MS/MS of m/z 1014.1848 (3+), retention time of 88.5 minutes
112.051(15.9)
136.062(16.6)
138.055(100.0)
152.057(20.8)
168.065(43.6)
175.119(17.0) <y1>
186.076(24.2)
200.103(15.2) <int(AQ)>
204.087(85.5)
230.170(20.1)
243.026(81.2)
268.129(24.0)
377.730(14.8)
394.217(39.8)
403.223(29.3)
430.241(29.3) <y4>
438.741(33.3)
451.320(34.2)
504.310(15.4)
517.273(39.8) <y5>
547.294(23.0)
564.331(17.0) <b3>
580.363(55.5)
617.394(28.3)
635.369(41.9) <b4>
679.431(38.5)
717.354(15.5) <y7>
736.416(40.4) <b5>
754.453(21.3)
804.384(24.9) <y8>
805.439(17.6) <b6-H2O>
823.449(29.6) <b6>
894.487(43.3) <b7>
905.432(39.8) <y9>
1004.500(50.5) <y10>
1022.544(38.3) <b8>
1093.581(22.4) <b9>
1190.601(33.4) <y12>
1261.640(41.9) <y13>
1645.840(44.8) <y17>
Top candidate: [TMTpro]-GTTATSAQANSTPTSVASVVTSAESPASR [99%]
Mods: a TMTpro tag on the N-terminus
Theoretical neutral mass: 3039.5281 Da
Error: +1.5 ppm
Explained intensity: 44%
Observed mass: 3039.533 Da
Order not fixed by the main ion series: G1-T3, N10-T12, P13-V16, S18-V19, A23-E24, P26-S28

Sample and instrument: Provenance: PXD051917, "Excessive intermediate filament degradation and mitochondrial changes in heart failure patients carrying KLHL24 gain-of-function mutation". The sample was sourced from Homo sapiens. Digested with trypsin. Setup: Orbitrap Exploris 480, HCD.